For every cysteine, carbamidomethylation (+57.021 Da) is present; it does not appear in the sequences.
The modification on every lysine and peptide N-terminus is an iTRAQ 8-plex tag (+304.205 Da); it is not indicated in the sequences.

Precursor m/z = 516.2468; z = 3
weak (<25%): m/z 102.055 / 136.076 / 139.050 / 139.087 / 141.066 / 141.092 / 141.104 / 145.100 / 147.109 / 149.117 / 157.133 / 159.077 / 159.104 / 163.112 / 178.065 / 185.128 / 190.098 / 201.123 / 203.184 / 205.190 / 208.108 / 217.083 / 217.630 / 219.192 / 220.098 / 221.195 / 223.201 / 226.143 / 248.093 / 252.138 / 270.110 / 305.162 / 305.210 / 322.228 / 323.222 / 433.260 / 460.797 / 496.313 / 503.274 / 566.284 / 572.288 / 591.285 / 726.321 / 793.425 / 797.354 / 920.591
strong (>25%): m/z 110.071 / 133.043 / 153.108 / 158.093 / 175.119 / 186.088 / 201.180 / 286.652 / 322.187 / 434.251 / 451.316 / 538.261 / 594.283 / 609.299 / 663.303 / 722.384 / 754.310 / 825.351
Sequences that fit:
1) ECCAIASEFR (99%)
Modified residues: only the fixed ones | Molecular formula: C57[13C]7H103N18[15N]O21S2 | Theoretical neutral mass: 1545.7223 Da | Error: -2.4 ppm | Matched intensity: 46% | Bonds covered: 8 of 9 | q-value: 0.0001 | Neutral mass: 1545.719 Da
Ion assignments: E immonium 102.055 | C(cam) immonium 133.043 | y1-NH3 158.093 | y1 175.119 | y2-NH3 305.162 | cleaved tag 305.210 | y2 322.187 | b1 434.251 | y4 538.261 | a2 566.284 | y5-H2O 591.285 | b2 594.283 | y5 609.299 | y6 722.384 | a3 726.321 | b3 754.310 | y7 793.425 | a4 797.354 | b4 825.351

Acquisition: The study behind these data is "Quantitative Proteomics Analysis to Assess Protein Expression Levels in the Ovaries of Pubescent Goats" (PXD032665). This one is from Capra hircus. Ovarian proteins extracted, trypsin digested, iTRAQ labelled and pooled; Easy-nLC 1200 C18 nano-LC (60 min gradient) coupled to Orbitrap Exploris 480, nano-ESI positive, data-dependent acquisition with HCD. Sample conditions: strain: Anhui white goat; material: ovary; itraq mix: prepubertal and pubertal ovaries. The enzyme used for digestion was trypsin.